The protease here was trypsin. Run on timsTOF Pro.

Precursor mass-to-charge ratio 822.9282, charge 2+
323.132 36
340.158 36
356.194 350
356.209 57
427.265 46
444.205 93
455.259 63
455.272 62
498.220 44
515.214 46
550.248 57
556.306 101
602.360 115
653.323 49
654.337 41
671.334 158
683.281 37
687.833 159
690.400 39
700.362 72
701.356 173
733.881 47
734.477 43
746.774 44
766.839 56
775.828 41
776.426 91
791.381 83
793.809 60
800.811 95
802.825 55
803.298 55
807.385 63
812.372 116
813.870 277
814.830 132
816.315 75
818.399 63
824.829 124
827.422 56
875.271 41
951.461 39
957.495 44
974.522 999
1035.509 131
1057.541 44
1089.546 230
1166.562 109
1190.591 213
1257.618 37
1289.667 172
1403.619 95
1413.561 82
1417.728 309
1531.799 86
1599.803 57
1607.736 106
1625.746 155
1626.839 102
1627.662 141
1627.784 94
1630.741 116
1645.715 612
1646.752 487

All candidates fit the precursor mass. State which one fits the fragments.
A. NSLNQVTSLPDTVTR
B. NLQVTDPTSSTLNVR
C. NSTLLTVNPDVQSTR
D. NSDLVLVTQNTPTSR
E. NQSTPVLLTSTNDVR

Answer: B
b and y ions matched to peaks: 1 for A, 12 for B, 0 for C, 0 for D and 0 for E.

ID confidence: 0.99
Peak identities:
- b3, 356.194
- a4, 427.265
- internal QVTD, 444.205
- b4, 455.259
- b5, 556.306
- y5, 602.360
- b6-18, 653.323
- b6, 671.334
- y13-18^2, 700.362
- y7, 776.426
- y9-17, 957.495
- y9, 974.522
- y10, 1089.546
- y11, 1190.591
- b12, 1257.618
- y12, 1289.667
- y13, 1417.728